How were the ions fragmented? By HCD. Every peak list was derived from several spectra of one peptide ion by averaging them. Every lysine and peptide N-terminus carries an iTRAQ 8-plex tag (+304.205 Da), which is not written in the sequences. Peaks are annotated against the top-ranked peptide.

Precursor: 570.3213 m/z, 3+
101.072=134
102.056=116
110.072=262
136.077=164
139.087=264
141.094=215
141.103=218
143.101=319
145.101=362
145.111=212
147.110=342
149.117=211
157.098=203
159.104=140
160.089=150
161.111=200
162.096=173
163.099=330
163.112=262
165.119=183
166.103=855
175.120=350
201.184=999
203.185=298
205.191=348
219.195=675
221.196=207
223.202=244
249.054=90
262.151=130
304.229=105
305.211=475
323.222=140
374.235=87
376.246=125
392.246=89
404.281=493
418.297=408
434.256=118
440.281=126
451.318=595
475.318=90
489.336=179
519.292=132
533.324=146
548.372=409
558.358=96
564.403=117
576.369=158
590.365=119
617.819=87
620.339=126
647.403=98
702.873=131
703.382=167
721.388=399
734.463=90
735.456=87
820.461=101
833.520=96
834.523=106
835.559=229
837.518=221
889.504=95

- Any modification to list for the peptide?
  No modifications to list.

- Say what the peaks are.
  175.120 → y1 +R
262.151 → y2 +S
519.292 → y5 +GVT
620.339 → y6 +T
721.388 → y7 +T
820.461 → y8 +V
418.297 → b1 +I
489.336 → b2 +A
576.369 → b3 +S
647.403 → b4 +A
889.504 → b6 +NQ
703.382 → y7-H2O
558.358 → b3-H2O
548.372 → a3
101.072 → imm Q
305.211 → whole tag

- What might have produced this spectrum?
  IASANQVTTGVTSR
Estimated confidence: 0.99
Alternatives: none found

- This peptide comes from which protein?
  LPS-assembly protein LptD (lptD, P31554), residues 552 to 565.

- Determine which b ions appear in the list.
  b1, b2, b3, b4 and b6.

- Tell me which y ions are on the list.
  y1, y2, y5, y6, y7 and y8.

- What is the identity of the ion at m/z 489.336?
  At m/z 489.336: b2, corresponding to the first 2 residues (IA), charge 1+.